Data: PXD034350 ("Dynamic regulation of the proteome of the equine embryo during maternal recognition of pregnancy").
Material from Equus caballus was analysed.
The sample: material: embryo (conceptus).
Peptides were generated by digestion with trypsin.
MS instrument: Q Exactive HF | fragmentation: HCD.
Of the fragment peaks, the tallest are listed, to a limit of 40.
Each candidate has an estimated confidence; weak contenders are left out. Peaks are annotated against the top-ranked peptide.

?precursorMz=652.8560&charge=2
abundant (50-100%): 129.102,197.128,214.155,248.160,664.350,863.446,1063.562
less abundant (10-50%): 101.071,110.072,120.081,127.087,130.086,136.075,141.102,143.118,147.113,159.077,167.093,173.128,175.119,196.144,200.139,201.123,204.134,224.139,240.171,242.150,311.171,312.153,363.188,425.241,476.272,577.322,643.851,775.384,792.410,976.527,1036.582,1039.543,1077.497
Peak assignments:
| m/z | ion |
|---|---|
| 101.071 | a1 |
| 129.102 | y1-H2O |
| 130.086 | y1-NH3 |
| 147.113 | y1 |
| 173.128 | int. LS-CO |
| 201.123 | int. LS |
| 214.155 | a2 |
| 224.139 | b2-H2O |
| 242.150 | b2 |
| 248.160 | y2 |
| 311.171 | b3-H2O |
| 312.153 | b3-NH3 |
| 363.188 | y3 |
| 425.241 | b4-NH3 |
| 476.272 | y4 |
| 577.322 | y5 |
| 643.851 | parent-H2O++ |
| 664.350 | y6 |
| 775.384 | y7-NH3 |
| 792.410 | y7 |
| 863.446 | y8 |
| 976.527 | y9 |
| 1039.543 | b10-H2O |
| 1063.562 | y10 |
Rank 1: QLSLAQSTLDTK
Confidence in the match: 99%
Molecular formula: C55H97N15O21 | Theoretical neutral mass: 1303.6983 Da | Precursor error: -0.7 ppm | Bond coverage: 10 of 11 | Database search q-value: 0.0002 | Precursor neutral mass: 1303.697 Da | Order taken from the database: Q1-L2